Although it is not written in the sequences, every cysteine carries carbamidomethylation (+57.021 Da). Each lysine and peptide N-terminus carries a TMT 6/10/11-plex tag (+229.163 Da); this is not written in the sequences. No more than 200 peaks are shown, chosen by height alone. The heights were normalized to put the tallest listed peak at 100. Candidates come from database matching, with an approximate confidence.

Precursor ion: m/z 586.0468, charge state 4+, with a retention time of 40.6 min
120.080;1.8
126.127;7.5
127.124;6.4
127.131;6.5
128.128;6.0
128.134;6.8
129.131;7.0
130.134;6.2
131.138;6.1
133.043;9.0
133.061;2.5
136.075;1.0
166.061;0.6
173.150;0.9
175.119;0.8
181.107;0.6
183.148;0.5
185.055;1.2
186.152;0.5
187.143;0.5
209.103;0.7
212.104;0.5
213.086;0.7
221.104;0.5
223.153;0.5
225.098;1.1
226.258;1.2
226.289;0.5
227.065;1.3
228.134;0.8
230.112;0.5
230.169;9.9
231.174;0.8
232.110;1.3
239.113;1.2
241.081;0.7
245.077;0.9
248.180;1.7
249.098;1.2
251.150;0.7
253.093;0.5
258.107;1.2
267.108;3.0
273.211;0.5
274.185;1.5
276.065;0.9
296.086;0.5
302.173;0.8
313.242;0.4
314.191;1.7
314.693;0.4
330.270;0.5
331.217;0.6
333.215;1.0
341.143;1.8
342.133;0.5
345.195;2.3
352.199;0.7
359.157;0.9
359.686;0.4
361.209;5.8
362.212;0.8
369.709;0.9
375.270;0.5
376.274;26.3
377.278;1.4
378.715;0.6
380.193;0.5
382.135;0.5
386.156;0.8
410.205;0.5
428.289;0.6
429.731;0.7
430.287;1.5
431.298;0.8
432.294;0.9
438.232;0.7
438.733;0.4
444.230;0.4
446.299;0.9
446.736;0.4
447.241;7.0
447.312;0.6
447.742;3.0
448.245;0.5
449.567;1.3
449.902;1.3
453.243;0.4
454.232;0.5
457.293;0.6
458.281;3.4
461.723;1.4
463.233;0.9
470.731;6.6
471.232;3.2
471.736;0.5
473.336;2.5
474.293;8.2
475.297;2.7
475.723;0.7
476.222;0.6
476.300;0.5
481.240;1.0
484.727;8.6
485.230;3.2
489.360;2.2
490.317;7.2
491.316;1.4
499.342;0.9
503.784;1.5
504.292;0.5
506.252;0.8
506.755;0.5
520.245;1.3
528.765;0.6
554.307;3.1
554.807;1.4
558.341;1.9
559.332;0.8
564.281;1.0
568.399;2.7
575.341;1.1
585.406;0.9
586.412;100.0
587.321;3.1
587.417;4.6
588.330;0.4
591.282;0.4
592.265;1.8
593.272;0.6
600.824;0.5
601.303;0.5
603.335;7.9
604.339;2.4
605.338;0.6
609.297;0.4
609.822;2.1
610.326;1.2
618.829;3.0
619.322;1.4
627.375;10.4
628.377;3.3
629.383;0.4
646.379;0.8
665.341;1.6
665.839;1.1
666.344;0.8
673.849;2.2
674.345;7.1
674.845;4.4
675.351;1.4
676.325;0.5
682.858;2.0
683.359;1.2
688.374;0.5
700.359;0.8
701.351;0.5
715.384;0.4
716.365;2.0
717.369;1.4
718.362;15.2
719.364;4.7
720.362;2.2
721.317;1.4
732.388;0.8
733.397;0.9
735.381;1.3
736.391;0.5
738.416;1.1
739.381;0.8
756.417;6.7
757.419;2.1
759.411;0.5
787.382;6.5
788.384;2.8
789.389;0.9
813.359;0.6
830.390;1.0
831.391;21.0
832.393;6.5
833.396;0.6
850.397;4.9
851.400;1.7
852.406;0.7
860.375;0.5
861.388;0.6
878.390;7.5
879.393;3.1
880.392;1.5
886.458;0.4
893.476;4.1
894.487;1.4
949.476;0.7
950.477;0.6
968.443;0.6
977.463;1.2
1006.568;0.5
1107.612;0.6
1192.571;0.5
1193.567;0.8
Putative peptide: MLEDCVQETIHEHNK
Confidence in the match: secure, 99%
Runners-up: nothing close
PTMs: only the fixed ones; Elemental formula: C93[13C]8H163N25[15N]2O32S2; Precursor mass error: -1.2 ppm; Explained intensity: 51%; Cleavages seen: 14 of 14; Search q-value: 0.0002; Organism: Homo sapiens
Peak annotations:
376.274  y1
718.362  b4
627.375  y3
230.169  tag ion
133.043  immonium C(cam)
474.293  b2
603.335  b3
878.390  b5
126.127  reporter
490.317  y2
674.345  y9-NH3^2+
129.131  reporter
447.241  y5^2+
128.134  reporter
756.417  y4
127.131  reporter
127.124  reporter
130.134  reporter
131.138  reporter
128.128  reporter
361.209  b1
850.397  a5
719.364  b4 M+1
674.845  y9-NH3^2+ M+1
893.476  y5
628.377  y3 M+1
879.393  b5 M+1
554.307  y7^2+
447.742  y5^2+ M+1
618.829  y8^2+
267.108  int. HE
475.297  b2 M+1
604.339  b3 M+1
673.849  y9-H2O^2+
720.362  b4 M+2
757.419  y4 M+1
609.822  y8-H2O^2+
682.858  y9^2+
341.143  int. QET-H2O
851.400  a5 M+1
314.191  y3^2+
880.392  b5 M+2
503.784  y6^2+
554.807  y7^2+ M+1
675.351  y9-NH3^2+ M+2
377.278  y1 M+1
491.316  y2 M+1
894.487  y5 M+1
227.065  int. ED-H2O
249.098  int. HE-H2O
239.113  int. HE-CO
610.326  y8-H2O^2+ M+1
977.463  b6
683.359  y9^2+ M+1
258.107  int. QE
575.341  a3
333.215  a1
481.240  int. ETIH
359.157  int. QET
369.709  y4-H2O^2+
276.065  int. DC
245.077  int. ED
446.299  a2
231.174  tag ion M+1
732.388  y10^2+
228.134  int. VQ
362.212  b1 M+1
352.199  int. TIH
251.150  int. IH
852.406  a5 M+2
438.232  y5-H2O^2+
378.715  y4^2+
605.338  b3 M+2
1107.612  y7
448.245  y5^2+ M+2
223.153  int. IH-CO
1006.568  y6
860.375  b5-H2O
230.112  int. QE-CO
476.300  b2 M+2
380.193  int. IHE
629.383  y3 M+2
438.733  y5-H2O^2+ M+1
314.693  y3^2+ M+1

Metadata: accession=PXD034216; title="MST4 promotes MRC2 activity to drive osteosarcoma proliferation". Sample species: Homo sapiens. Sample details: strain: SaOS-2; material: osteosarcoma cells; tmt mix: MST4 overexpression and empty vector control, three replicates each. The enzyme used for digestion was trypsin. Fragmentation was carried out by HCD, with Orbitrap Fusion as the instrument.